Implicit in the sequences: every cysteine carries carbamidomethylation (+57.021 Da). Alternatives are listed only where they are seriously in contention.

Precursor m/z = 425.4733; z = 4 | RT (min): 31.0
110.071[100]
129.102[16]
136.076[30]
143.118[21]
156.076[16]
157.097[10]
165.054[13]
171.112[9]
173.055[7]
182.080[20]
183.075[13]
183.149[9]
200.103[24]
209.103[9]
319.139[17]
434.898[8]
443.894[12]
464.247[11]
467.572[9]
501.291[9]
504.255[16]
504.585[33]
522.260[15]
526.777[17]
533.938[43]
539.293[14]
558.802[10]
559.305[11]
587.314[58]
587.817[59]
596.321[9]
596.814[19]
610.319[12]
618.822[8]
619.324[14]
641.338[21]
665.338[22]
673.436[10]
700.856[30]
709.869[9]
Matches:
1. VAQAHDKPRYTLHY (high)
Molecular formula: C77H115N23O21
Bonds covered: 8 of 13
Source protein: Heat shock protein 75 kDa, mitochondrial (TRAP1, Q12931)
Location: 318-331
Measured neutral mass: 1697.864 Da
Order taken from the database: K7-L12
What each peak is:
110.071	Imm-H
136.076	Imm-Y
143.118	a2
171.112	b2
182.080	y1
200.103	int AQ
209.103	int AH
319.139	y2
443.894	y10+++
467.572	y11+++
533.938	y13+++
539.293	y8++
596.814	y9++
665.338	y10++
700.856	y11++

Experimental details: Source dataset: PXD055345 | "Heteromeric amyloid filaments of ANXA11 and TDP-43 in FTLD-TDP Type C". The sample material stems from Homo sapiens. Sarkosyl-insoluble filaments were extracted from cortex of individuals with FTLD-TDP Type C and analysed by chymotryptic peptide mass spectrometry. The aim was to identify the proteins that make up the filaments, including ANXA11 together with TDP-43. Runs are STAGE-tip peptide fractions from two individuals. Conditions of this sample: material: prefrontal cortex, sarkosyl-insoluble filament extract; clinical group: FTLD-TDP type C; extract: sarkosyl-insoluble, chymotrypsin digest; fraction: 4. Protein digestion was performed with chymotrypsin. Instrument: Q Exactive Plus; fragmentation: HCD.